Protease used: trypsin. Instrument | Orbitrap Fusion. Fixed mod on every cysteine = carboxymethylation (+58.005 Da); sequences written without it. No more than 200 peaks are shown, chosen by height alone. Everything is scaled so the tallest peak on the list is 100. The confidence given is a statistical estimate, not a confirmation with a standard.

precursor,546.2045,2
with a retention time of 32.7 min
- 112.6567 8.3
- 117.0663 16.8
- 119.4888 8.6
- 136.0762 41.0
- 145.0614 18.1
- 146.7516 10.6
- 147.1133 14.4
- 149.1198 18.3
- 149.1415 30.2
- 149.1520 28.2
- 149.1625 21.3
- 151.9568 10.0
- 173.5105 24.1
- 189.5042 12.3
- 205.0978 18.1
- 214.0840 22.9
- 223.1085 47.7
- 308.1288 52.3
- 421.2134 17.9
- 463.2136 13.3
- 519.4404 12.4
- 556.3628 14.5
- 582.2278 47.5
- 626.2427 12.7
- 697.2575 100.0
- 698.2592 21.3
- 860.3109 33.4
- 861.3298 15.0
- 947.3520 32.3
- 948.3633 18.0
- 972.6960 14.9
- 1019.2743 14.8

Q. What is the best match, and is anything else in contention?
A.
  GSSYN[Deamidated]CICK - secure, 99%

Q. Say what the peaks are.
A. 697.26 [y5], 308.13 [y2], 582.23 [y4], 136.08 [imm(Y)], 947.35 [y7], 214.08 [b3-H2O], 698.26 [y5 iso1], 145.06 [b2], 948.36 [y7 iso1], 421.21 [y3], 117.07 [a2], 147.11 [y1]

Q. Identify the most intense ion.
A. You are looking at y5 at m/z 697.2575, which corresponds to the last 5 residues (NCICK), charge 1+.

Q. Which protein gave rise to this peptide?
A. Sushi, von Willebrand factor type A, EGF and pentraxin domain-containing protein 1,Adhesive plaque matrix protein 2,Fibropellin-1,Neurogenic locus notch homolog protein 1 (MEDL_52872, A0A8S3UDP5), residues 331 to 339; the same sequence is also encoded elsewhere (other genes: 3).

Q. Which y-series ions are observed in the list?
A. y1, y2, y3, y4, y5 and y7.

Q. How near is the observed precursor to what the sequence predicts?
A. A theoretical m/z of 546.2046 puts the error at -0.2 ppm.